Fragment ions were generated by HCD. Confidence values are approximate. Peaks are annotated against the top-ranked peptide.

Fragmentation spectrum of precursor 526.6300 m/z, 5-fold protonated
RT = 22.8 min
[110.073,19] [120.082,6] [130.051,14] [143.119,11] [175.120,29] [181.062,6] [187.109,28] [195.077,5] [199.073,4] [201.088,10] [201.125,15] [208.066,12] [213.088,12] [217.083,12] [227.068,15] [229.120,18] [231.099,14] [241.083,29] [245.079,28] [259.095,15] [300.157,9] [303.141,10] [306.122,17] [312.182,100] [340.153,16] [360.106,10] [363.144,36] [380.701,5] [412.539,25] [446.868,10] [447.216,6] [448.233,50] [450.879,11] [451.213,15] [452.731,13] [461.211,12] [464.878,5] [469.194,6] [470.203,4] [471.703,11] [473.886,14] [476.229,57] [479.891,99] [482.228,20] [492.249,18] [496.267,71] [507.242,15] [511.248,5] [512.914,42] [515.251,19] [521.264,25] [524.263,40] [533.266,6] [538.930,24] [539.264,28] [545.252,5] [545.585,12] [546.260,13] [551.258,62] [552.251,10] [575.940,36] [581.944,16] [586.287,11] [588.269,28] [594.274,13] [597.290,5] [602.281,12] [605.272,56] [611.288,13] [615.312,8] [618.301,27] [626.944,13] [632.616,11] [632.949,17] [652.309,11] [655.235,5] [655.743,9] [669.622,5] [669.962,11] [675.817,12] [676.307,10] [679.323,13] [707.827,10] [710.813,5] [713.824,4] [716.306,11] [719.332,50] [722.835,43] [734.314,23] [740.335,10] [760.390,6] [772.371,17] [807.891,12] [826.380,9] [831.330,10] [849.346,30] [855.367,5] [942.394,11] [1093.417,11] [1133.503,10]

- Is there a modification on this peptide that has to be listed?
  Yes. Present: cyclisation to pyroglutamate on the N-terminus.

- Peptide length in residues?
  A total of 23 residues.

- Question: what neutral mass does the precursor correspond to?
  2628.114 Da, from (m/z − 1.00728) × 5.

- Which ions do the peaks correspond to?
  175.12 (y1 +R), 312.18 (y2 +H), 496.27 (y4 +PS), 611.29 (y5 +D), 452.73 (y7++ +HR), 521.26 (y8++ +H), 618.30 (y10++ +GH), 412.54 (y10+++), 675.82 (y11++ +D), 450.88 (y11+++), 719.33 (y12++ +S), 479.89 (y12+++), 512.91 (y13+++ +V), 826.38 (y14++ +D), 551.26 (y14+++), 594.27 (y15+++ +E), 632.62 (y16+++ +D), 306.12 (b3 +[-17.0265]-QGH), 363.14 (b4 +G), 476.23 (b5 +I), 605.27 (b6 +E), 303.14 (b6++), 734.31 (b7 +E), 849.35 (b8 +D), 1093.42 (b10 +ED), 710.81 (y12-NH3++), 716.31 (b7-H2O), 831.33 (b8-H2O), 448.23 (a5), 187.11 (VS internal), 213.09 (DP internal), 217.08 (ED-CO internal), 227.07 (ED-H2O internal), 231.10 (EE-CO internal), 241.08 (EE-H2O internal), 245.08 (ED internal), 259.10 (EE internal), 300.16 (GIE internal), 360.11 (DED internal), 546.26 (HHRD internal), 110.07 (imm H), 451.21 (y11+++ isotope), 632.95 (y16+++ isotope)

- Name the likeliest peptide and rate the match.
    [-17.0265]-QGHGIEEDEDVSDGHHHRDPSHR | fairly high

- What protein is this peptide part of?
  Sarcoplasmic reticulum histidine-rich calcium-binding protein (HRC, P23327), residues 274 to 296.

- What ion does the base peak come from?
  The ion y2 gives the peak at m/z 312.182; it corresponds to the last 2 residues (HR), charge 1+.

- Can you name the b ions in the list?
  b3, b4, b5, b6, b7, b8 and b10.